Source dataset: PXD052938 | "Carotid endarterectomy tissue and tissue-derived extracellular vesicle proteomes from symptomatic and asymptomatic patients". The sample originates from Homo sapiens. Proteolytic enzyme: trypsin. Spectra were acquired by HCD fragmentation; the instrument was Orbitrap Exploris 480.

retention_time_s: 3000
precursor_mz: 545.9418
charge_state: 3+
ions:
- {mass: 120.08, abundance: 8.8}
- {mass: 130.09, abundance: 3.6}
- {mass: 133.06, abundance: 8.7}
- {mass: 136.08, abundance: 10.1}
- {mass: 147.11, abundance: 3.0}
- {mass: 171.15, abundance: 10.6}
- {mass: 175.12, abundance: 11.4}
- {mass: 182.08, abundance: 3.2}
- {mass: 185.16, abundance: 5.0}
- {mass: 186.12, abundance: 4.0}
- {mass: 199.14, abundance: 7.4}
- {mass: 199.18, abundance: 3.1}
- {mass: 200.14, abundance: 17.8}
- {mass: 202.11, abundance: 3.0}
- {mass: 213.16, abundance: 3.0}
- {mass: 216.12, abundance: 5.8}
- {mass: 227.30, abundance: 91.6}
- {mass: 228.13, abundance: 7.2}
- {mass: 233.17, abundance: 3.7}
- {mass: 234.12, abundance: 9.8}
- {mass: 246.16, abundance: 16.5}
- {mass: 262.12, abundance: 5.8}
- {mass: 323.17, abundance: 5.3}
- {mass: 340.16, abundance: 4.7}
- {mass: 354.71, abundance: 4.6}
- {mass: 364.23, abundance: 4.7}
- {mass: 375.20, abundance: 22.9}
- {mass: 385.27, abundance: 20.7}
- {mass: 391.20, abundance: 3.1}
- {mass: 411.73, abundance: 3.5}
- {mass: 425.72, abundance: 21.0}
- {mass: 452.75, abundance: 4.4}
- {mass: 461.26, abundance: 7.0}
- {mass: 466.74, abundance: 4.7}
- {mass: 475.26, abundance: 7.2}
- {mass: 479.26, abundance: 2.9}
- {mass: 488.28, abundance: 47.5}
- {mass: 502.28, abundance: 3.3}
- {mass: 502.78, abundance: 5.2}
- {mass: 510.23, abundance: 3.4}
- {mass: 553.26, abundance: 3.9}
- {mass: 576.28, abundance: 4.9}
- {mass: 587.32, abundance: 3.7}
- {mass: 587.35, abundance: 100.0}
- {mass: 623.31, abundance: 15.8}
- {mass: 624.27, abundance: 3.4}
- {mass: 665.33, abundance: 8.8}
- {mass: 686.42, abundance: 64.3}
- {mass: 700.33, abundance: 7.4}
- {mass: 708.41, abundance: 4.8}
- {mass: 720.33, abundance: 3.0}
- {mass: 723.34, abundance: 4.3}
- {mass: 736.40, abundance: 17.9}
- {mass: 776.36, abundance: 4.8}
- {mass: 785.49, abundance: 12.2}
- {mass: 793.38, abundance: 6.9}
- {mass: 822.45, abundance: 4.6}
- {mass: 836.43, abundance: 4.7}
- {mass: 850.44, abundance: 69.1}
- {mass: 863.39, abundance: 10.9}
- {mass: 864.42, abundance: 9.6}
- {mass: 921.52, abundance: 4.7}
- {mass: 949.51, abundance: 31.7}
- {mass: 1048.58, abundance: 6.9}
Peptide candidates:
- NFINSPVAQADW[+3.9949]AAK (prob. 0.40)
Neutral mass: 1634.804 Da
Fragment matches: 120.08 [F immonium], 130.09 [y1-17], 147.11 [y1], 200.14 [y2-18], 234.12 [a2], 262.12 [b2], 375.20 [b3], 479.26 [y4], 576.28 [b5], 665.33 [y6], 776.36 [y7-17], 793.38 [y7], 864.42 [y8]